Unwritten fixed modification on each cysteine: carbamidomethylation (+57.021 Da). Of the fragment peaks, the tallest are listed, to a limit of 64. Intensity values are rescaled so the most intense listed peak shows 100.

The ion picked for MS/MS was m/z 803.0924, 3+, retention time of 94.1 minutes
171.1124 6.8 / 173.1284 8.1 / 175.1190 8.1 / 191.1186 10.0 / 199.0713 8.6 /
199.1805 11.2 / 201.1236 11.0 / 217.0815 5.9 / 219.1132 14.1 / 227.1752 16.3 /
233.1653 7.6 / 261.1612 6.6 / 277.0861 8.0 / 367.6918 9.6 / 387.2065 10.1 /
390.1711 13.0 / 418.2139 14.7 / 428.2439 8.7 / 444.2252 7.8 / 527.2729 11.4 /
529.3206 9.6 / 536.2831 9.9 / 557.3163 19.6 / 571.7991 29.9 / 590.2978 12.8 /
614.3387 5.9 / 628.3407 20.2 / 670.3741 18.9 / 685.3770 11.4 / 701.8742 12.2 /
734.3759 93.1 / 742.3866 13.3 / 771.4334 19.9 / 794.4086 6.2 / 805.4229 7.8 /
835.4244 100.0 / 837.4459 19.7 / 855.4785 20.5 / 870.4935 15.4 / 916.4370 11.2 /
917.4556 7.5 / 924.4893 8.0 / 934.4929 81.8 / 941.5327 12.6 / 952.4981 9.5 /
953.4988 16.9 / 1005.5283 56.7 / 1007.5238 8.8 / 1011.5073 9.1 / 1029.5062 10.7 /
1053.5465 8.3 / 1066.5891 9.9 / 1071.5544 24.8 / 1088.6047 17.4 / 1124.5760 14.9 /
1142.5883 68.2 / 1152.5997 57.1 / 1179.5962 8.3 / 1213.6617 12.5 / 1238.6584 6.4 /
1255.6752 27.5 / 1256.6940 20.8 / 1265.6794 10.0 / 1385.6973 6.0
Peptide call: LLCGLGAGLSEAIFAVTPM(+15.99)ETIK [99%]
Mods: oxidation on M19
Formula: C107H179N25O33S2
Monoisotopic mass: 2406.2539 Da
Precursor mass error: +0.6 ppm
Share of listed intensity explained: 73%
Backbone bonds with an ion: 15 of 22
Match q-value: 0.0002
Protein: Citrate transport protein (WBGene00114954, A0A454XVN8)
Residues: 126-148
Protein's organism: Pristionchus pacificus
Neutral mass: 2406.255 Da
Fragment ions: 734.3759 is y6 | 367.6918 is y6^2+ | 835.4244 is y7 | 418.2139 is y7^2+ | 934.4929 is y8 | 1005.5283 is y9 | 1152.5997 is y10 | 1265.6794 is y11 | 227.1752 is b2 | 387.2065 is b3 | 444.2252 is b4 | 557.3163 is b5 | 614.3387 is b6 | 685.3770 is b7 | 742.3866 is b8 | 855.4785 is b9 | 1071.5544 is b11 | 1142.5883 is b12 | 1255.6752 is b13 | 670.3741 is y6-CH4SO | 870.4935 is y8-CH4SO | 917.4556 is y8-NH3 | 941.5327 is y9-CH4SO | 1088.6047 is y10-CH4SO | 924.4893 is b10-H2O | 1053.5465 is b11-H2O | 1124.5760 is b12-H2O | 199.1805 is a2 | 529.3206 is a5 | 171.1124 is internal GL | 173.1284 is internal LS-CO | 191.1186 is internal FA-CO | 199.0713 is internal SE-H2O | 201.1236 is internal LS | 217.0815 is internal SE | 219.1132 is internal FA | 233.1653 is internal IF-CO | 261.1612 is internal IF | 277.0861 is internal M(+15.99)E

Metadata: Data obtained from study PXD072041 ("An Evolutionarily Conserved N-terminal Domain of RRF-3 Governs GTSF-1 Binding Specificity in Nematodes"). Species listed for the study: Caenorhabditis briggsae and Pristionchus pacificus. The digesting enzyme was trypsin. Acquisition details: instrument Q Exactive Plus, fragmentation HCD.